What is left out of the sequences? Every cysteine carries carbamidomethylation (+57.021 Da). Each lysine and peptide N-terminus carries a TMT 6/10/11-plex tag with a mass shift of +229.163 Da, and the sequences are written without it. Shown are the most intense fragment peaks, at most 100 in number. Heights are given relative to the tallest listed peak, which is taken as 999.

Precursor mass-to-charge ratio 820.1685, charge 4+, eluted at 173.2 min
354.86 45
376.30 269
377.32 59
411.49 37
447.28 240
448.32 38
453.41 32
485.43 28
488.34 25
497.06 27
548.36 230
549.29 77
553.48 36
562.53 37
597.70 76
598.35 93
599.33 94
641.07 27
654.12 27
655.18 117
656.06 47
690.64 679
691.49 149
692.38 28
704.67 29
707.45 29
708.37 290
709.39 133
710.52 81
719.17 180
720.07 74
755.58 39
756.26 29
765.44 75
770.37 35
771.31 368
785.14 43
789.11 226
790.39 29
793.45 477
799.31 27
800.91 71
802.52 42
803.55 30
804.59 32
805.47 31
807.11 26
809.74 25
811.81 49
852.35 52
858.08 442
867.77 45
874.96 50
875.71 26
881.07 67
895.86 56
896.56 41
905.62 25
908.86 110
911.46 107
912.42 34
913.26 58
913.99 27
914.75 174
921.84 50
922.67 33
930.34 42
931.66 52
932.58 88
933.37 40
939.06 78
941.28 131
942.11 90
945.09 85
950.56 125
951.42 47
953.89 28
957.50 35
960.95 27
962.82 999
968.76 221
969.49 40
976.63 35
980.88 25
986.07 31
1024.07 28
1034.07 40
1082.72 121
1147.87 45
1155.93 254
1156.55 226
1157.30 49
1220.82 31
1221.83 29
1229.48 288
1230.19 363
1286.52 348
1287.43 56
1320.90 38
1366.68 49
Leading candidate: HTGPGILSMANAGPNTNGS(fo)QFFICTAK
Conf.: 0.85
Alternatives: nothing close
Elemental formula: C137[13C]8H227N37[15N]2O43S2
Intensity explained: 28%
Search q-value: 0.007
Order not shown by the fragments: H1-L7, S8-N11, P14-T16, N17-F21
Annotation: {"y1": 376.30, "y1 M+1": 377.32, "y2": 447.28, "y2 M+1": 448.32, "y3": 548.36, "y3 M+1": 549.29, "b11^2+": 655.18, "b12^2+": 690.64, "y4": 708.37, "y4 M+1": 709.39, "b13^2+": 719.17, "b16^2+": 874.96, "b7": 905.62, "b21^2+": 1155.93, "b22^2+": 1229.48}

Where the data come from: Organism(s): Homo sapiens. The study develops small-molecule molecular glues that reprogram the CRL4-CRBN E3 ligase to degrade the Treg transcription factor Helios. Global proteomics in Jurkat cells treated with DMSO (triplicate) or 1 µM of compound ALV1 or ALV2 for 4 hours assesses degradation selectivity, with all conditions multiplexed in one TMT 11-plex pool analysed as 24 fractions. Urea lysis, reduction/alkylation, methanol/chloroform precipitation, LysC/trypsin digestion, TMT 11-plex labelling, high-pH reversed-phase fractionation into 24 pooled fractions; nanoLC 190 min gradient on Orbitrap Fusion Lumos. Conditions of this sample: run type: fraction series; strain: Jurkat; material: cells; health: T-cell acute lymphoblastic leukemia cell line; time: 4 hours; tmt channels: vehicle (DMSO) x3, ALV1 1 µM, ALV2 1 µM; fraction: 7. Cleavage enzyme: trypsin. Precursors were fragmented using CID; instrument: Orbitrap Fusion Lumos. Fragment masses are of low resolution, good to about 0.5 m/z.